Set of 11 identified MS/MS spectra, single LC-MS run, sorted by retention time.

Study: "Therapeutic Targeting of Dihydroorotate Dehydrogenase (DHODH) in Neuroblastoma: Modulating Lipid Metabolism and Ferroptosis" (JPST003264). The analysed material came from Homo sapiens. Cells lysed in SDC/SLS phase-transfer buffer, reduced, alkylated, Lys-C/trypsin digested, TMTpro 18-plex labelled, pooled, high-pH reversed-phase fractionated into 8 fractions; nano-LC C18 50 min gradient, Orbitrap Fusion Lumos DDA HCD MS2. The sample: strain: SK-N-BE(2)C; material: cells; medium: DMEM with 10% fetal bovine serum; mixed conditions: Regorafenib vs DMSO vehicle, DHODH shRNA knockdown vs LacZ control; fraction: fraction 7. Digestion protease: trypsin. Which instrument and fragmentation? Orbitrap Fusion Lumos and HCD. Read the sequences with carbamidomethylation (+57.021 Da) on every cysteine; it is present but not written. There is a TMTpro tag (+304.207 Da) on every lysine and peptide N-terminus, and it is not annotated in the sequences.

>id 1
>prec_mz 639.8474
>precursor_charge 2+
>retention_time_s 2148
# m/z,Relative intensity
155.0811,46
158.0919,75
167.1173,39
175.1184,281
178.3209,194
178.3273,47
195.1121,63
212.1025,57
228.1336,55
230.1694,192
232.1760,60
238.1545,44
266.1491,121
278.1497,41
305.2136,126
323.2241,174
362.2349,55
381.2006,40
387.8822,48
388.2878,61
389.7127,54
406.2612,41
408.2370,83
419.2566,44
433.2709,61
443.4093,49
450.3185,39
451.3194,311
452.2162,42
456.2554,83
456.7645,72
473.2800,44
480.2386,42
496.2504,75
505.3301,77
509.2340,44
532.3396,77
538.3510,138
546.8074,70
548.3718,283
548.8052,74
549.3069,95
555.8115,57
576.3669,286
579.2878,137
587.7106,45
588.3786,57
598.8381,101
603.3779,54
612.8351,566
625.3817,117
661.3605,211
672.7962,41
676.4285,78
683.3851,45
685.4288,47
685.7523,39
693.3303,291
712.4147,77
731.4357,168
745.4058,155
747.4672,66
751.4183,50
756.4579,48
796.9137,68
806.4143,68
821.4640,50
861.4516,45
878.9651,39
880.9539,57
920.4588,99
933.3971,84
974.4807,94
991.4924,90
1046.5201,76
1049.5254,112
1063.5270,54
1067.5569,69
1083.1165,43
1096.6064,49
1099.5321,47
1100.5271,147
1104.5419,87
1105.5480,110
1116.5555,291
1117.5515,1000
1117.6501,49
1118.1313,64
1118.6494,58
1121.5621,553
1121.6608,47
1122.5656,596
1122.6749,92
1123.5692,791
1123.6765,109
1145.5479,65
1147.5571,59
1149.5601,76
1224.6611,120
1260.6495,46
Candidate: GGCNINAIR, 0.90
Mass error: -2.5 ppm; Share of listed intensity explained: 12%; Bonds covered: 8 of 8; Protein: Ankyrin repeat domain-containing protein 17 (ANKRD17, O75179); Protein positions: 1744-1752; Residues the ladder does not order: none
Ion assignments: y1-NH3 (158.09); y1 (175.12); cleaved tag (305.21); b1 (362.23); b2 (419.26); y4-NH3 (456.26); y4 (473.28); b3 (579.29); y6-NH3 (683.39); b4 (693.33); b5 (806.41); b6 (920.46); b7 (991.49)

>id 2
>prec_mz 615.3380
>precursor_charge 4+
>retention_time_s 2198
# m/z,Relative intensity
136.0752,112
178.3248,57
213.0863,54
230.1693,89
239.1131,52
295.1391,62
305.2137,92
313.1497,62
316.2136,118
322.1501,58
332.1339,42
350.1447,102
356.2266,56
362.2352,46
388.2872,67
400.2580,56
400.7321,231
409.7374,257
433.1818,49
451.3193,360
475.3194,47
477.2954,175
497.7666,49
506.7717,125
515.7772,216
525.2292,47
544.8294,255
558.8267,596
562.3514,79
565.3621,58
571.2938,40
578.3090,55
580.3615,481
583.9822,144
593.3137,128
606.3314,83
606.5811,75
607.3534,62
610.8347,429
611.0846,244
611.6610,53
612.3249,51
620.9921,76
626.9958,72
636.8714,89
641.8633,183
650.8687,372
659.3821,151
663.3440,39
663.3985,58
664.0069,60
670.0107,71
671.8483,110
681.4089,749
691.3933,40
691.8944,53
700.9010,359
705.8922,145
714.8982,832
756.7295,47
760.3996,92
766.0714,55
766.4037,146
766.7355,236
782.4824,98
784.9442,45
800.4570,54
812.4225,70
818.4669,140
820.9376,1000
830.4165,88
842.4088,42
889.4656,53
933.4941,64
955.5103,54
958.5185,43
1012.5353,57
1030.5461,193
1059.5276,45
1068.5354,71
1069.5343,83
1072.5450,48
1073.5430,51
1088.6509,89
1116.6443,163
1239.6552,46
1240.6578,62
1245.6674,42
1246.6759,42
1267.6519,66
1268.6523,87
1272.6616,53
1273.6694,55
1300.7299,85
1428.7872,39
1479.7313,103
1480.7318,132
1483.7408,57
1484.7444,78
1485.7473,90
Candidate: GIRPAPGYPSQPDHTEK, 0.99
Mass error: -1.3 ppm; Share of listed intensity explained: 69%; Bonds covered: 14 of 16; Protein: Methionine synthase (MTR, Q99707); Protein positions: 1170-1186; Residues the ladder does not order: P4-A5, P6-G7
Ion assignments: Y immonium (136.08); internal PD (213.09); internal HT (239.11); internal PSQ-H2O (295.14); cleaved tag (305.21); internal PSQ (313.15); b3(2+) (316.21); internal PDH (350.14); b4-NH3(2+) (356.23); b1 (362.24); b5(2+) (400.26); y4-H2O(2+) (400.73); y4(2+) (409.74); y1 (451.32); b2 (475.32); b7(2+) (477.30); y6-H2O(2+) (506.77); y6(2+) (515.78); internal PSQPD (525.23); b8(2+) (558.83); y2-H2O (562.35); y7-NH3(2+) (571.29); y2 (580.36); b14(3+) (593.31); b9(2+) (607.35); prec-H2O(4+) (610.83); prec-NH3(4+) (611.08); b15(3+) (627.00); b10-H2O(2+) (641.86); b10(2+) (650.87); y3-H2O (663.40); b16(3+) (670.01); y9(2+) (671.85); y3 (681.41); b11-H2O(2+) (705.89); b11(2+) (714.90); b5-NH3 (782.48); y4-H2O (800.46); b13-NH3(2+) (812.42); y4 (818.47); b13(2+) (820.94); y12(2+) (830.42); b14(2+) (889.47); y5 (933.49); y6-H2O (1012.54); y6 (1030.55); a8 (1088.65); b8 (1116.64); b10 (1300.73); b11 (1428.79)

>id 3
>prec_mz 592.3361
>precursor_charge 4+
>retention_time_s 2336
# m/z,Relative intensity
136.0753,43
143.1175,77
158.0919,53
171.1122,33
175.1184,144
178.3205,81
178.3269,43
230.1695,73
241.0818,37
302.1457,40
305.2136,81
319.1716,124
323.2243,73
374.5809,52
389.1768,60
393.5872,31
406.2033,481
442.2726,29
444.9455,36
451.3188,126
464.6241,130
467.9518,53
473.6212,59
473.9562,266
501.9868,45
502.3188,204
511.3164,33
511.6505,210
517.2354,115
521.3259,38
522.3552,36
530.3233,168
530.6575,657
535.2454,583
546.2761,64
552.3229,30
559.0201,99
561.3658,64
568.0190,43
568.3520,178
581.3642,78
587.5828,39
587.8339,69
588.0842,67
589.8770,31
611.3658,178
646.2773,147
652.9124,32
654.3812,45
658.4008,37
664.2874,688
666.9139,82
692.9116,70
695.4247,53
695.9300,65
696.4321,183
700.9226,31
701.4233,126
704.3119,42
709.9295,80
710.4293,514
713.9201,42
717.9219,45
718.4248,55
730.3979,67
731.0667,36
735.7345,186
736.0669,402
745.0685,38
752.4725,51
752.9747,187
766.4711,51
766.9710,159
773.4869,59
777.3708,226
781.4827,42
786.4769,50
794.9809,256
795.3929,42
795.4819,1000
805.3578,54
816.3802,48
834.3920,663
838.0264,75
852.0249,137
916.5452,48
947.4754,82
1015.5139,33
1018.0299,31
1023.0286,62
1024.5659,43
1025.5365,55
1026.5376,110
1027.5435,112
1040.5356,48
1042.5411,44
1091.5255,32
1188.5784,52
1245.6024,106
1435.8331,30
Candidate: KRVEGPGSLGLEESGSR, 0.99
Mass error: -2.4 ppm; Share of listed intensity explained: 65%; Bonds covered: 12 of 16; Protein: Nuclear inhibitor of protein phosphatase 1 (PPP1R8, Q12972); Protein positions: 236-252; Residues the ladder does not order: K1-E4, G15-S16
Ion assignments: internal LG-CO (143.12); y1-NH3 (158.09); internal LG (171.11); y1 (175.12); y3-NH3 (302.15); cleaved tag (305.21); y3 (319.17); b4(3+) (374.58); y4-NH3 (389.18); b5(3+) (393.59); y4 (406.20); b7(3+) (444.95); b8(3+) (473.96); b9(3+) (511.65); y5-H2O (517.24); b10(3+) (530.66); y5 (535.25); b4(2+) (561.37); b11(3+) (568.35); b5-NH3(2+) (581.36); prec-H2O(4+) (587.83); prec-NH3(4+) (588.08); b5(2+) (589.88); b12(3+) (611.37); y6-H2O (646.28); b13(3+) (654.38); b7-NH3(2+) (658.40); y6 (664.29); b7(2+) (666.91); b8-H2O(2+) (701.42); b8(2+) (710.43); b9(2+) (766.97); y7 (777.37); b10-H2O(2+) (786.48); b10(2+) (795.48); y8-H2O (816.38); y8 (834.39); b11(2+) (852.02); b12(2+) (916.55); y9 (947.48); y11 (1091.53); y12 (1188.58); y13 (1245.60)

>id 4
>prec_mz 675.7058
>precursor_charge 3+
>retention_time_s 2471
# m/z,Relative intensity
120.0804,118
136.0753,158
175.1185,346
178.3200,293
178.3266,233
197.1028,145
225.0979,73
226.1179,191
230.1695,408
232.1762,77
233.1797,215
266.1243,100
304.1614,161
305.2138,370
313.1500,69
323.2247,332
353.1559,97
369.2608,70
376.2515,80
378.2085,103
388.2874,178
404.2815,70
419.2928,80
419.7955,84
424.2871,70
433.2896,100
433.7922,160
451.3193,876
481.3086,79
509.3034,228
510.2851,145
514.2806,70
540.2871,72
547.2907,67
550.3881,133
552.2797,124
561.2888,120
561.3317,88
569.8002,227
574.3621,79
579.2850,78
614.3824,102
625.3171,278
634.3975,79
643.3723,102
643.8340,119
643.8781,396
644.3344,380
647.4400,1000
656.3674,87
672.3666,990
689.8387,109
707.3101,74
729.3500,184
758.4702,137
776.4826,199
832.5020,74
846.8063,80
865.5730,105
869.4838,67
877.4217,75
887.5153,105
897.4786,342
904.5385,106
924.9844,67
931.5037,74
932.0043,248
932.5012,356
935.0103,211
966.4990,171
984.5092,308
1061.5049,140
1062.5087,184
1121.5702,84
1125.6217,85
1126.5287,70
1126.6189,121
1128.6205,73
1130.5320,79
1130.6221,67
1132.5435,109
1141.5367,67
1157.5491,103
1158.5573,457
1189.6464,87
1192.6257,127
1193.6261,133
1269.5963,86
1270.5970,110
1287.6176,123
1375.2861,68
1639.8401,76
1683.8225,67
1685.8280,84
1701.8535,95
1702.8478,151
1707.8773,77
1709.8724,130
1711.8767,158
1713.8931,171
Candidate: GFYPQSHQEPVK, 0.99
Mass error: -1.0 ppm; Share of listed intensity explained: 38%; Bonds covered: 9 of 11; Protein: Ataxin-1-like (ATXN1L, P0C7T5); Protein positions: 394-405; Residues the ladder does not order: G1-F2, P4-Q5
Ion assignments: F immonium (120.08); Y immonium (136.08); cleaved tag (305.21); internal PQS (313.15); internal QSH (353.16); y1 (451.32); a2 (481.31); b2 (509.30); y2 (550.39); b7-H2O(2+) (552.28); b7(2+) (561.29); b8(2+) (625.32); y3 (647.44); b3 (672.37); b9(2+) (689.84); internal PQSHQE (707.31); y4-H2O (758.47); y4 (776.48); a5 (869.48); y5-NH3 (887.52); b5 (897.48); y5 (904.54); b6-H2O (966.50); b6 (984.51); b7 (1121.57)

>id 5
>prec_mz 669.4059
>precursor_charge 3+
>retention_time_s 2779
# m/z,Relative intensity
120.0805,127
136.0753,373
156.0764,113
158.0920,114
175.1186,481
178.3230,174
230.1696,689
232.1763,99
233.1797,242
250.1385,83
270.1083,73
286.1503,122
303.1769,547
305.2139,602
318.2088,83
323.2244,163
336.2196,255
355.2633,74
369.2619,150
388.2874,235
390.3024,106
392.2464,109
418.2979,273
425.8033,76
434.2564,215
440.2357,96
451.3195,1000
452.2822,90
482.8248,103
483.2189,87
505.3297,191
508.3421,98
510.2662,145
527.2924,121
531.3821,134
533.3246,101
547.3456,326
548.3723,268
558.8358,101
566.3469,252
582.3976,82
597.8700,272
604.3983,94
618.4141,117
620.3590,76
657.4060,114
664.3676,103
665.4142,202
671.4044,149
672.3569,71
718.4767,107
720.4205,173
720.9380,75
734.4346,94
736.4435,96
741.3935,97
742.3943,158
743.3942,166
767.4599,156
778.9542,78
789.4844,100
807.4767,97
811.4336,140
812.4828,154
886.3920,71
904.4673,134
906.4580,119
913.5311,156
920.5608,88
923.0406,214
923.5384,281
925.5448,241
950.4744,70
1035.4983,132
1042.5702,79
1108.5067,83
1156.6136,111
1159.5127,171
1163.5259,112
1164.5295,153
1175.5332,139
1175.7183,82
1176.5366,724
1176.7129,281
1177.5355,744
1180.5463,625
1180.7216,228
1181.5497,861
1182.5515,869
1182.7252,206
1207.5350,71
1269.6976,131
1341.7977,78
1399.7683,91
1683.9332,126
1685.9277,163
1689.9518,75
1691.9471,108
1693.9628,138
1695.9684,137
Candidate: KINETFVDK, 0.99
Mass error: -3.5 ppm; Share of listed intensity explained: 22%; Bonds covered: 8 of 8; Protein: Peptidyl-prolyl cis-trans isomerase-like 4 (PPIL4, Q8WUA2); Protein positions: 138-146; Residues the ladder does not order: none
Ion assignments: F immonium (120.08); cleaved tag (305.21); b1(2+) (369.26); b2(2+) (425.80); y1 (451.32); b3(2+) (482.82); b4(2+) (547.35); y2 (566.35); b5(2+) (597.87); y3 (665.41); b6(2+) (671.40); b7(2+) (720.94); y4 (812.48); y5 (913.53); y6 (1042.57); y7 (1156.61); b5-H2O (1176.71); y8 (1269.70); b6 (1341.80)

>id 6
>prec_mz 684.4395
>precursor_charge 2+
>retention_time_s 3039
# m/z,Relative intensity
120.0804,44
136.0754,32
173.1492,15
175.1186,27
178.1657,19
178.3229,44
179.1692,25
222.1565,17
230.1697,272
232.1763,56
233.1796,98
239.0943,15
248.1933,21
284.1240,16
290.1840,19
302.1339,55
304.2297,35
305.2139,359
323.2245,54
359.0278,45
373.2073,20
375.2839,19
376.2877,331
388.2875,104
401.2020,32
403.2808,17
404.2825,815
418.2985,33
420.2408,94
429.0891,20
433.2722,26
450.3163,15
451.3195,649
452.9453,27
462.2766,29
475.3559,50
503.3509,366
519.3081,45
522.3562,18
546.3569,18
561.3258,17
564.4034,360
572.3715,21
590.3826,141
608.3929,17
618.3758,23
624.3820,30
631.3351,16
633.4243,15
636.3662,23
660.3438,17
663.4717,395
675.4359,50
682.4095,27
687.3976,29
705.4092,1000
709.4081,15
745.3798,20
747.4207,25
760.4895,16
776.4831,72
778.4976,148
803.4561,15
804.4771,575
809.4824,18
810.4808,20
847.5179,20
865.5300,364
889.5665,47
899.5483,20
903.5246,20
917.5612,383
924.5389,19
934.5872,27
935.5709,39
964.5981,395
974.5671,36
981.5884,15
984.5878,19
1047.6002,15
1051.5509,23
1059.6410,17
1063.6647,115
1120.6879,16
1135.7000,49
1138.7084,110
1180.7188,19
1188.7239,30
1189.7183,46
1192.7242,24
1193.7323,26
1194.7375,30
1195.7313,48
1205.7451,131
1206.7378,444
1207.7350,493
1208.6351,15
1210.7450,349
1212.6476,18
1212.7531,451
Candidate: VVSDVLK, 0.99
Mass error: -2.7 ppm; Share of listed intensity explained: 61%; Bonds covered: 6 of 6; Residues the ladder does not order: none
Ion assignments: internal VSD-H2O (284.12); internal VSD (302.13); cleaved tag (305.21); a1 (376.29); internal VSDV (401.20); b1 (404.28); y5(2+) (433.27); y1 (451.32); a2 (475.36); b2 (503.35); y2 (564.40); b3-H2O (572.37); b3 (590.38); y3 (663.47); prec-H2O(2+) (675.44); b4-H2O (687.40); b4 (705.41); y4-H2O (760.49); a5 (776.48); y4 (778.50); b5 (804.48); y5-H2O (847.52); y5 (865.53); a6 (889.57); b6-H2O (899.55); b6 (917.56); y6 (964.60)

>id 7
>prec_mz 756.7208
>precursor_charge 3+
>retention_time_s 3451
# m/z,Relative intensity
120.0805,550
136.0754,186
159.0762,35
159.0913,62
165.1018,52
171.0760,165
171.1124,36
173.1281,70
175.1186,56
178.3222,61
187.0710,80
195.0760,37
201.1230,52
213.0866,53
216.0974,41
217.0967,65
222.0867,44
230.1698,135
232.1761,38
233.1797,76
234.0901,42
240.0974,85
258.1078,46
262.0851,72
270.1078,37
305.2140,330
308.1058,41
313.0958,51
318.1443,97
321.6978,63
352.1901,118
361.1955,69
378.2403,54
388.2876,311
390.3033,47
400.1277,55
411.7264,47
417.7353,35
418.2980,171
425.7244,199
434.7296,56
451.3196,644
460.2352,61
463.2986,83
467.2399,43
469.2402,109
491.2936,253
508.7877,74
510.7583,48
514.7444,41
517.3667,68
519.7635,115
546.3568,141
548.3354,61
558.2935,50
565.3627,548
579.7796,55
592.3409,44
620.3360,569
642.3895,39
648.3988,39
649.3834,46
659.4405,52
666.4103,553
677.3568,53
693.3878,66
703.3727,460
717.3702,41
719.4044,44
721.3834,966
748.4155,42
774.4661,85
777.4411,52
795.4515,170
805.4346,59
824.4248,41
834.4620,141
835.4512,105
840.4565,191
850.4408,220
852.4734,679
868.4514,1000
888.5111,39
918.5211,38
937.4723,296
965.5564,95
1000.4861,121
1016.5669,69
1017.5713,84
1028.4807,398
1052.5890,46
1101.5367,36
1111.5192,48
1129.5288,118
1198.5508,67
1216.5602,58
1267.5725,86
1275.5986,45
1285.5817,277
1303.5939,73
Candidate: WETFCTSSLGETNK, 0.99
Mass error: +0.7 ppm; Share of listed intensity explained: 69%; Bonds covered: 13 of 13; Protein: Serine/threonine-protein phosphatase 6 regulatory subunit 3 (PPP6R3, Q5H9R7); Protein positions: 496-509; Residues the ladder does not order: none
Ion assignments: F immonium (120.08); internal GE-CO (159.08); W immonium (159.09); internal LG (171.11); internal SL-CO (173.13); internal GE (187.07); internal SL (201.12); internal TN (216.10); internal CT-CO (234.09); internal CT (262.09); cleaved tag (305.21); internal FC (308.11); y5-H2O(2+) (417.74); y1 (451.32); a1 (463.30); b1 (491.29); y2-NH3 (548.34); y2 (565.36); a2 (592.34); b2 (620.34); y3-H2O (648.40); y3-NH3 (649.38); y3 (666.41); a3 (693.39); b3-H2O (703.37); b3 (721.38); y4-H2O (777.44); y4 (795.45); y5-H2O (834.46); y5-NH3 (835.45); a4 (840.46); b4-H2O (850.44); y5 (852.47); b4 (868.45); y6 (965.56); a5 (1000.49); b5 (1028.48); y7 (1052.59); a6 (1101.54); b6-H2O (1111.52); b6 (1129.53); b7-H2O (1198.55); b7 (1216.56); a8 (1275.60); b8-H2O (1285.58); b8 (1303.59)

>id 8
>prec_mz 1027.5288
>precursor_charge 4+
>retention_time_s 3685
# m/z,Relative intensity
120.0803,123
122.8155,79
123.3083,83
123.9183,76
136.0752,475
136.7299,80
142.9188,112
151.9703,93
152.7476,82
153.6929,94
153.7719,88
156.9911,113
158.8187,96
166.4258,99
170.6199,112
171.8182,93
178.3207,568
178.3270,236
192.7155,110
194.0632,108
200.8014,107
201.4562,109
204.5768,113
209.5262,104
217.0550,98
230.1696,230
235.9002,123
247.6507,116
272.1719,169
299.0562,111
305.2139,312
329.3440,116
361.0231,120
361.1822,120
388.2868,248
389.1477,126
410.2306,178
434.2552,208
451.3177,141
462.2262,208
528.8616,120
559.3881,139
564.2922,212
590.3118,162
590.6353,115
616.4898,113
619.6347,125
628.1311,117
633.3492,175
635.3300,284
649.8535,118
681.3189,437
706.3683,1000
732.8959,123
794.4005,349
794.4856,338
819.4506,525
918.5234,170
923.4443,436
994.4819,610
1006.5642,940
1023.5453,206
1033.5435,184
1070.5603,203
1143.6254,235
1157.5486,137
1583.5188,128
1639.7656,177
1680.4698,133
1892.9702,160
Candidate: ESCLEAYTGIVQGLKGDQENVHPDVM(+15.99)LVQPR, 0.90
Mass error: -4.9 ppm; Share of listed intensity explained: 34%; Bonds covered: 8 of 30; Protein: Importin subunit beta-1 (KPNB1, Q14974); Protein positions: 763-793; Residues the ladder does not order: S2-C3, T8-H22, P23-Q29, P30-R31
Ion assignments: Y immonium (136.08); y2 (272.17); cleaved tag (305.21); b1 (434.26); b3 (681.32); b4 (794.40); y7-CH4SO (794.49); b5 (923.44); b6 (994.48); y9-CH4SO (1006.56); y9 (1070.56); y10-CH4SO (1143.63); b7 (1157.55)

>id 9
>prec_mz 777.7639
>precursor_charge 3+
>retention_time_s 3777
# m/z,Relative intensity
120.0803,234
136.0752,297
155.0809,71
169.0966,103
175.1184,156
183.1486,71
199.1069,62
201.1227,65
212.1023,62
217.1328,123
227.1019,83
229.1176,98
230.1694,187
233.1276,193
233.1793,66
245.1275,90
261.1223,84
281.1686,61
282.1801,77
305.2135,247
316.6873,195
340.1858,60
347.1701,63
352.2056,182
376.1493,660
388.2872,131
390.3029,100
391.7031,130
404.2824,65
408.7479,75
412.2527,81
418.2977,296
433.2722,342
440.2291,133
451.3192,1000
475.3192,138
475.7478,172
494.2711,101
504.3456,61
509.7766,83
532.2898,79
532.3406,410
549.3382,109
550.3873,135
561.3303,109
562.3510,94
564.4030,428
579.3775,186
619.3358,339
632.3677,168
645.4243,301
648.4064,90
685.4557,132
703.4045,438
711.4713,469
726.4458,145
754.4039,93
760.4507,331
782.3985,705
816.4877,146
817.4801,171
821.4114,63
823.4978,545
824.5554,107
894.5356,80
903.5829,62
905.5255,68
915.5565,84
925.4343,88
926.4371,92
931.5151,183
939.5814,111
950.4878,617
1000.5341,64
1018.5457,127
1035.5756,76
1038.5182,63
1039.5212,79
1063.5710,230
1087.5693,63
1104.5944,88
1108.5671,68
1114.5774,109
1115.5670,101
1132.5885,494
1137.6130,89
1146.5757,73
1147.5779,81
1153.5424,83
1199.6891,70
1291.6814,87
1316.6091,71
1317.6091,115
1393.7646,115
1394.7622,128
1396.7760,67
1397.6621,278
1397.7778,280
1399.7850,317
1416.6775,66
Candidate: QVLDGNSNPYDIFLK, 0.99
Mass error: -2.9 ppm; Share of listed intensity explained: 37%; Bonds covered: 13 of 14; Protein: Discoidin domain-containing receptor 2 (DDR2, Q16832); Protein positions: 139-153; Residues the ladder does not order: P9-Y10
Ion assignments: F immonium (120.08); Y immonium (136.08); cleaved tag (305.21); internal PYD (376.15); b1 (433.27); y1 (451.32); a2 (504.35); b2 (532.34); y2 (564.40); b3 (645.42); y3 (711.47); b4 (760.45); b5 (817.48); y4 (824.56); b6 (931.52); y5 (939.58); b7-H2O (1000.53); b7 (1018.55); a8 (1104.59); b8-H2O (1114.58); b8-NH3 (1115.57); b8 (1132.59); y7 (1199.69)

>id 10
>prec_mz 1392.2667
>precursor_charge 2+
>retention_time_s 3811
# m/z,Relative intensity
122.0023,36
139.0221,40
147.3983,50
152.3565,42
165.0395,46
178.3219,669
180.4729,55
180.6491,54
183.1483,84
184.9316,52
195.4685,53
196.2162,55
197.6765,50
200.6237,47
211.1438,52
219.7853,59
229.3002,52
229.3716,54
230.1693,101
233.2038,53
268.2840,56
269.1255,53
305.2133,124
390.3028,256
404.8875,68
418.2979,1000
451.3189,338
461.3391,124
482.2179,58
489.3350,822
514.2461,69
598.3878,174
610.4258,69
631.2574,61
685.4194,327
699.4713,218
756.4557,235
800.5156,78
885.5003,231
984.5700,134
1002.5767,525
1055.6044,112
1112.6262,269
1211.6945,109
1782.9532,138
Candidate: LAPITSDPTEATAVGAVEASFK, 0.99
Mass error: -2.2 ppm; Share of listed intensity explained: 72%; Bonds covered: 14 of 21; Protein: Pyruvate kinase PKM (PKM, P14618); Protein positions: 401-422; Residues the ladder does not order: P3-I4, S6-D7, P8-A13
Ion assignments: internal PI-CO (183.15); internal PI (211.14); cleaved tag (305.21); a1 (390.30); b1 (418.30); y1 (451.32); a2 (461.34); b2 (489.34); internal PITSD (514.25); y2 (598.39); y3 (685.42); b4 (699.47); y4 (756.46); b5 (800.52); y5 (885.50); y6 (984.57); b7 (1002.58); y7 (1055.60); y8 (1112.63); y9 (1211.69)

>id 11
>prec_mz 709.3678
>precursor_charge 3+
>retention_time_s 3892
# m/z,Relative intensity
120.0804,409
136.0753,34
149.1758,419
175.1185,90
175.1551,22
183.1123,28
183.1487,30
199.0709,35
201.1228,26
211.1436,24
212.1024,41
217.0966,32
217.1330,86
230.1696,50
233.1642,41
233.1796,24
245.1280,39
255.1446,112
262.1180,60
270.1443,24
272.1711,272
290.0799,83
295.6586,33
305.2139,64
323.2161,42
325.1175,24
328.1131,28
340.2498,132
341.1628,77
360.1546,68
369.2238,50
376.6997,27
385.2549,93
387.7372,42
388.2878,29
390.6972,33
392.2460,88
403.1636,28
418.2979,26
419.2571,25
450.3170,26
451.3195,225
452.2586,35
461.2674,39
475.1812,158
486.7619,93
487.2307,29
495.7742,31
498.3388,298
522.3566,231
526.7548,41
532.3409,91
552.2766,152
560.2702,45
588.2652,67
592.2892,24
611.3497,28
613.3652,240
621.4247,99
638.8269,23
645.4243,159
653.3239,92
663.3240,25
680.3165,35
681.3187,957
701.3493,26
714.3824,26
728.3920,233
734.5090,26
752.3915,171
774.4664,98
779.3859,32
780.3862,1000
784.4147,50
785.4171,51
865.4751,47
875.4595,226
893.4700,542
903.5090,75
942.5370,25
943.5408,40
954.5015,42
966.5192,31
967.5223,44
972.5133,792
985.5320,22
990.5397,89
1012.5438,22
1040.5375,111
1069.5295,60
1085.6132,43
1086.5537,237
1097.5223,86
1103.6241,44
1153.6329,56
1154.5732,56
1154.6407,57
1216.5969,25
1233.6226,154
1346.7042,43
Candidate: SCEVLFNPFDDIIPR, 0.99
Mass error: -1.1 ppm; Share of listed intensity explained: 69%; Bonds covered: 14 of 14; Protein: Spliceosome-associated protein CWC27 homolog (CWC27, Q6UX04); Protein positions: 163-177; Residues the ladder does not order: none
Ion assignments: F immonium (120.08); y1 (175.12); internal IP-CO (183.15); internal IP (211.14); internal NP (212.10); internal PF-CO (217.13); internal PF (245.13); y2-NH3 (255.14); internal FN (262.12); y2 (272.17); internal CE (290.08); cleaved tag (305.21); internal PFD (360.15); y3 (385.25); b1 (392.25); internal PFDD (475.18); y8(2+) (486.76); y4 (498.34); b2 (552.28); internal PFDDI (588.27); y5 (613.37); a3 (653.32); b3 (681.32); internal PFDDII (701.35); y12-H2O(2+) (714.38); y6 (728.39); a4 (752.39); b4 (780.39); a5 (865.48); y7 (875.46); b5 (893.47); y8-H2O (954.50); y8 (972.51); a6 (1012.54); b6 (1040.54); y9-NH3 (1069.53); y9 (1086.55); b7 (1154.57); y10-NH3 (1216.60); y10 (1233.62); y11 (1346.70)